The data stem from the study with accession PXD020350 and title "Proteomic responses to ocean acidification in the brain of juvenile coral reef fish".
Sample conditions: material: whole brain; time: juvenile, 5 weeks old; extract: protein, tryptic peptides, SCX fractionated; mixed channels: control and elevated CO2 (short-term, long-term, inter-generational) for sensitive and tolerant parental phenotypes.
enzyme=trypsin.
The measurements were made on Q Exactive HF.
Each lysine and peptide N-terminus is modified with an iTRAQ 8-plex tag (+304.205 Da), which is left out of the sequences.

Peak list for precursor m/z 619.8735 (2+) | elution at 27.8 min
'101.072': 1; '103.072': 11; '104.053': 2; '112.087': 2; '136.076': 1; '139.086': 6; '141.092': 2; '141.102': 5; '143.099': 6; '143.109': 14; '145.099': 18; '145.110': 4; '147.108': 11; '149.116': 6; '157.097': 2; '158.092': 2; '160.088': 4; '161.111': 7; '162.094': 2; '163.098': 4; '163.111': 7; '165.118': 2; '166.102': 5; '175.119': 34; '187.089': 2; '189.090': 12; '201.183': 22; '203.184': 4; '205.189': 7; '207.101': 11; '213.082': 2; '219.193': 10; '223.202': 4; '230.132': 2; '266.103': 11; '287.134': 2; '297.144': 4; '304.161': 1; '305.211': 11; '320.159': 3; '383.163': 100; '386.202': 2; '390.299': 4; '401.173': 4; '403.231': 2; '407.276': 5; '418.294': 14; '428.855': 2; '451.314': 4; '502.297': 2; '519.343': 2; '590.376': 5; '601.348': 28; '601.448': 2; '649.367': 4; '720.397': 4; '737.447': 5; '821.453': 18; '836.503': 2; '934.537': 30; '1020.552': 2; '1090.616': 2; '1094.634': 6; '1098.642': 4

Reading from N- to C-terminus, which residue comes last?
Arginine, R.

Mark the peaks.
y1 175.119
y2 304.161
y3 403.231
y4 502.297
y5 649.367
y6 720.397
y7 821.453
b1 418.294
b2 519.343
b3 590.376
b4 737.447
b5 836.503
y1-NH3 158.092
y2-NH3 287.134
y3-NH3 386.202
a1 390.299
R-NH3 immonium 112.087
tag ion 305.211

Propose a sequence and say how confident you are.
ITAFVVER, 99%